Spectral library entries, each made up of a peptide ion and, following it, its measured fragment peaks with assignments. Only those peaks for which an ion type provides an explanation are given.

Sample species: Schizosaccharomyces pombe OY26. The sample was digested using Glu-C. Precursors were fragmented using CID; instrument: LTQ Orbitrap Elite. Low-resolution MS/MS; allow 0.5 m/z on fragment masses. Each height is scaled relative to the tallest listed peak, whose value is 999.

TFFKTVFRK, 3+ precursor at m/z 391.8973
120.0[34] = imm(F)
221.1[337] = a(2)
249.1[50] = b(2)
432.2[36] = y(3)-18
433.1[13] = y(3)-18 13C
436.5[179] = b(7)^2+
450.3[96] = y(3)
451.3[17] = y(3) 13C
454.3[174] = y(7)-18^2+
463.5[999] = y(7)^2+
537.0[211] = y(8)^2+
549.4[27] = y(4)
632.4[28] = y(5)-18
650.4[90] = y(5)
651.4[27] = y(5) 13C
Match confidence: 99%

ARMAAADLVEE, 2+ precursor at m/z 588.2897
277.0[140] = y(2)
376.1[60] = y(3)
400.7[112] = b(8)^2+
430.3[45] = b(4)
450.3[171] = b(9)^2+
489.3[28] = y(4)
501.2[104] = b(5)
514.8[208] = b(10)^2+
669.4[24] = b(7)-18
670.3[26] = b(7)-17
675.4[43] = y(6)
687.3[165] = b(7)
688.1[31] = b(7) 13C
746.4[40] = y(7)
800.4[440] = b(8)
801.3[64] = b(8) 13C
899.5[999] = b(9)
900.5[165] = b(9) 13C
1028.5[218] = b(10)
1029.7[30] = b(10) 13C
Match confidence: 99%